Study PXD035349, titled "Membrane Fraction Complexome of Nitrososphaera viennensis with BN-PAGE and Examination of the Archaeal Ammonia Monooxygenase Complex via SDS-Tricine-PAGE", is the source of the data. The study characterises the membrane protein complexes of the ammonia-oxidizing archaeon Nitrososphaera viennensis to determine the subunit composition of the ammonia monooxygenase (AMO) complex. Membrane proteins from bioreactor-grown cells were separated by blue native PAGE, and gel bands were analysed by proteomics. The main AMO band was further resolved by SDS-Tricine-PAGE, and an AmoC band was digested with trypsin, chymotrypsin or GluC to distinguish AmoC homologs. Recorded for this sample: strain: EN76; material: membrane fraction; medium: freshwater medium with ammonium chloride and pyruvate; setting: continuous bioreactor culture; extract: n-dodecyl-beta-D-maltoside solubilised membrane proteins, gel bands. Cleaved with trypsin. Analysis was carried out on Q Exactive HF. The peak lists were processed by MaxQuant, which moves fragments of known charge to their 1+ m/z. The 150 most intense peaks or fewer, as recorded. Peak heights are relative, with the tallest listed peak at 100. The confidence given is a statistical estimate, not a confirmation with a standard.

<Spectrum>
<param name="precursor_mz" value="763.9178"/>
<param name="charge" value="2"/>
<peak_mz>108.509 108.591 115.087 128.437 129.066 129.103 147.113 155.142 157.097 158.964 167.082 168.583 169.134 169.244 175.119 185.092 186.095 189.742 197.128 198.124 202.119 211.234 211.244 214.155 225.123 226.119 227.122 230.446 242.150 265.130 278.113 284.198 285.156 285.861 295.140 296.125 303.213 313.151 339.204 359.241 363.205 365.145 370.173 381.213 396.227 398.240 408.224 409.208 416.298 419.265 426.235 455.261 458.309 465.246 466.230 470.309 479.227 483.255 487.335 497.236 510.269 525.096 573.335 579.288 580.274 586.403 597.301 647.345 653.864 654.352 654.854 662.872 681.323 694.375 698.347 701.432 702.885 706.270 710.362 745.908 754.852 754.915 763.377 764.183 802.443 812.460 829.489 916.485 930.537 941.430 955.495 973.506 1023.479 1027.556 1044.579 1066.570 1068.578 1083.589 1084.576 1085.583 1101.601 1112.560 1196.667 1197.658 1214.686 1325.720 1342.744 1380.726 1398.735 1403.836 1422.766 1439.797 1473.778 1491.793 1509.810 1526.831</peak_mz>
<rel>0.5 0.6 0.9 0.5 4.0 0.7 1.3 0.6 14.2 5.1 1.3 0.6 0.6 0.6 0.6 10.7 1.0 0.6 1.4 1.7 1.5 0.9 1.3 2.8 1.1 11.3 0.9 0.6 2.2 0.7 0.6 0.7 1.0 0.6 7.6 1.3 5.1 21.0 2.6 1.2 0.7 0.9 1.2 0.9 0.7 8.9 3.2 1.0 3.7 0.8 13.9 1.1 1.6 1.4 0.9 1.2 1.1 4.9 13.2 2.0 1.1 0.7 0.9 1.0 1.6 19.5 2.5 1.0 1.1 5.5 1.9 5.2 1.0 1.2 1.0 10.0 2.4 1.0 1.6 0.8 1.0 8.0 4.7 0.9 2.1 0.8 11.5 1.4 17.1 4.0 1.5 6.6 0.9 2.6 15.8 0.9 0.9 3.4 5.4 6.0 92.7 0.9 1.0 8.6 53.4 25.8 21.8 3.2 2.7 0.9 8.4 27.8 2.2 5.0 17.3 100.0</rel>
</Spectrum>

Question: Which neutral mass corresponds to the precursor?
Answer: 1525.821 Da [(m/z − 1.00728) × 2].

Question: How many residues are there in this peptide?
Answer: Number of residues: 14.

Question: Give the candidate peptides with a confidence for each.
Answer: SPQLGNTQDVALRK
Estimated confidence: 0.99
Runners-up: none in contention

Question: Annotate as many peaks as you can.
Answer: y_1 (147.113), y_2 (303.213), y_3 (416.298), y_4 (487.335), y_5 (586.403), y_6 (701.432), y_7 (829.489), y_8 (930.537), y_9 (1044.579), y_10 (1101.601), y_11 (1214.686), y_12 (1342.744), y_13 (1439.797), b_2 (185.092), b_3 (313.151), b_4 (426.235), b_5 (483.255), b_6 (597.301), b_7 (698.347), b_9 (941.430), b_13 (1380.726), y_1-H2O (129.103), y_4-NH3 (470.309), y_7-NH3 (812.460), y_9-NH3 (1027.556), y_10-H2O (1083.589), y_10-NH3 (1084.576), y_11-H2O (1196.667), y_11-NH3 (1197.658), y_12-NH3 (1325.720), y_12-H2O++ (662.872), y_13-NH3 (1422.766), b_2-H2O (167.082), b_3-H2O (295.140), b_3-NH3 (296.125), b_4-H2O (408.224), b_4-NH3 (409.208), b_5-H2O (465.246), b_5-NH3 (466.230), b_6-H2O (579.288), b_6-NH3 (580.274), b_7-NH3 (681.323), b_10-NH3 (1023.479), a_2 (157.097), a_3 (285.156), a_4 (398.240), a_5 (455.261), prec-H2O++ (754.915), prec (1526.831), internal-PQ-CO (198.124), internal-QL-CO (214.155), internal-PQ (226.119), internal-QL (242.150), internal-VAL (284.198), internal-PQL (339.204), internal-PQLG (396.227), internal-PQLGN (510.269), b_2 isotope (186.095), internal-PQ isotope (227.122), y_10-NH3 isotope (1085.583)